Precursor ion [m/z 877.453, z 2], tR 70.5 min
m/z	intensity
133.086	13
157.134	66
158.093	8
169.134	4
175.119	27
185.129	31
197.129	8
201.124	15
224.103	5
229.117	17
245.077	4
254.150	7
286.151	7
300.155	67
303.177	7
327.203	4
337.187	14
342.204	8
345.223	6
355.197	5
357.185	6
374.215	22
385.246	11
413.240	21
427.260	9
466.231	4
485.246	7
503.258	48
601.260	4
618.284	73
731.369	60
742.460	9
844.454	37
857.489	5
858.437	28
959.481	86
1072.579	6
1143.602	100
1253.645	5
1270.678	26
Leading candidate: (+26)-LGGTEPTNTDANLVLGR
Match confidence: good
Mods: an acetaldehyde adduct on the N-terminus
Bonds covered: 9 of 16
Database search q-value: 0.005
Source protein: 5-oxoprolinase (ATP-hydrolyzing) (MSMEI_3879, I7G417)
Ions assigned: 175.119 -> y1; 345.223 -> y3; 742.460 -> y7; 857.489 -> y8; 1072.579 -> y10; 1270.678 -> y12; 197.129 -> b2; 254.150 -> b3; 355.197 -> b4; 158.093 -> y1-NH3; 1253.645 -> y12-NH3; 337.187 -> b4-H2O; 466.231 -> b5-H2O; 169.134 -> a2; 327.203 -> a4

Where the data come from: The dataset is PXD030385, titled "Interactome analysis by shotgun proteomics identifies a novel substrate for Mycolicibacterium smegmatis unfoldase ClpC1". The sample is from Mycolicibacterium smegmatis MC2 155. Experimental condition: strain: MC2155; treatment: anti-FLAG co-immunoprecipitation. The protease here was trypsin. The experiment used Q Exactive as its mass spectrometer.